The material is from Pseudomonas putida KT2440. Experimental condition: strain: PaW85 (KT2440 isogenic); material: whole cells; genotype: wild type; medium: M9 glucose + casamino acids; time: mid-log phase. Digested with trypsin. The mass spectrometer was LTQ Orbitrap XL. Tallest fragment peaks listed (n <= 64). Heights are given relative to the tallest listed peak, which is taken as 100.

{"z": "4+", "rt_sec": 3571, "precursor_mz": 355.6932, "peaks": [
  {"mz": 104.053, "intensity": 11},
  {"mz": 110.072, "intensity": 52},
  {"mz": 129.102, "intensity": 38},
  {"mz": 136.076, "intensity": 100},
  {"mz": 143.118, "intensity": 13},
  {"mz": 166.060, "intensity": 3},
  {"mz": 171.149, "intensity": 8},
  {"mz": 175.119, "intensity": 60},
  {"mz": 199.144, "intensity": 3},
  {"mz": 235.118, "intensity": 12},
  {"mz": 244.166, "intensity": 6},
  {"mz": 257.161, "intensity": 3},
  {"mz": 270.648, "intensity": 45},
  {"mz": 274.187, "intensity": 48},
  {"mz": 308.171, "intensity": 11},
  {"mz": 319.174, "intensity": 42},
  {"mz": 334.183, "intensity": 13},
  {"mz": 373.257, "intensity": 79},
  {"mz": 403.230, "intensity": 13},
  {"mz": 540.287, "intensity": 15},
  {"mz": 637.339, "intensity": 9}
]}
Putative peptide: GLHYQLAPHAQGK
Confidence in the match: probable, 90%
Mods: none; Theoretical neutral mass: 1418.7419 Da; Matched intensity: 60%; Backbone bonds with an ion: 4 of 12; Protein match: dTDP-4-dehydrorhamnose 3,5-epimerase (rfbC, Q88LZ4); Position in protein: 60-72
Ions assigned: 110.072 [imm. H]; 129.102 [y(1)-H2O]; 136.076 [imm. Y]; 143.118 [a(2)]; 235.118 [internal-PH]; 270.648 [y(5)++]; 308.171 [b(3)]; 319.174 [y(6)++]; 403.230 [y(4)]; 540.287 [y(5)]; 637.339 [y(6)]